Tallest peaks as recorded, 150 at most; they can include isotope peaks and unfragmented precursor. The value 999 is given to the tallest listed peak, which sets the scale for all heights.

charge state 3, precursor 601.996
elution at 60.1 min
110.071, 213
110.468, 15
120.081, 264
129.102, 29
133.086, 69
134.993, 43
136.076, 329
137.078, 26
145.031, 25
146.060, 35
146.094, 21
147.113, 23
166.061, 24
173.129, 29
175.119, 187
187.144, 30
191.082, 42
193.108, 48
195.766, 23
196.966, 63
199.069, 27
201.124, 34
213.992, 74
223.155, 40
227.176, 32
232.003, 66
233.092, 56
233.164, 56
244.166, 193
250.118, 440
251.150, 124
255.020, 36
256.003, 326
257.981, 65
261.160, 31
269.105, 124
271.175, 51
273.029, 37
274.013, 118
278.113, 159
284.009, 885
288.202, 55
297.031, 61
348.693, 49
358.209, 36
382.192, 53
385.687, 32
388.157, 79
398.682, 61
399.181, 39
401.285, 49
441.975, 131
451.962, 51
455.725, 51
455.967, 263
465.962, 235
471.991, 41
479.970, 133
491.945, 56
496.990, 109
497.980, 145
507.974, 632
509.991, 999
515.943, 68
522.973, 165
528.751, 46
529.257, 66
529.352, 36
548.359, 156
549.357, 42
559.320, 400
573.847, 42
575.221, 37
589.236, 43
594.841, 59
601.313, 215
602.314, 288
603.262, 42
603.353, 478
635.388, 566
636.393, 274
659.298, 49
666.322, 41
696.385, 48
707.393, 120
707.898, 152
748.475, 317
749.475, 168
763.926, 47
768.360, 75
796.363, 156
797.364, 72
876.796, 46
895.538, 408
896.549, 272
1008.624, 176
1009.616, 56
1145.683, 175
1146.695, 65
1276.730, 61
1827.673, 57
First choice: NYIHMHLFISFILR - 99%
Modifications: none; Matched intensity: 40%; Source protein: Vasoactive intestinal polypeptide receptor 1 (VIPR1, P32241); Location: 175-188; Protein's organism: Homo sapiens; Residues whose order the peaks leave open: N1-Y2
Ion assignments: 175.119 [y1] | 288.202 [y2] | 401.285 [y3] | 548.359 [y4] | 635.388 [y5] | 748.475 [y6] | 895.538 [y7] | 1008.624 [y8] | 1145.683 [y9] | 1276.730 [y10] | 707.393 [y11++] | 763.926 [y12++] | 278.113 [b2] | 659.298 [b5] | 796.363 [b6] | 398.682 [b6++] | 528.751 [b8++] | 271.175 [y2-NH3] | 250.118 [a2] | 768.360 [a6] | 382.192 [int. IHM] | 529.257 [int. MHLF] | 110.071 [imm. H] | 120.081 [imm. F] | 136.076 [imm. Y] | 137.078 [imm. Y isotope] | 399.181 [b6++ isotope] | 549.357 [y4 isotope] | 636.393 [y5 isotope] | 707.898 [y11++ isotope] | 749.475 [y6 isotope] | 797.364 [b6 isotope] | 896.549 [y7 isotope] | 1146.695 [y9 isotope]

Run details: The specimen is from Homo sapiens. The proteins were cleaved with trypsin. Spectra were acquired by HCD fragmentation.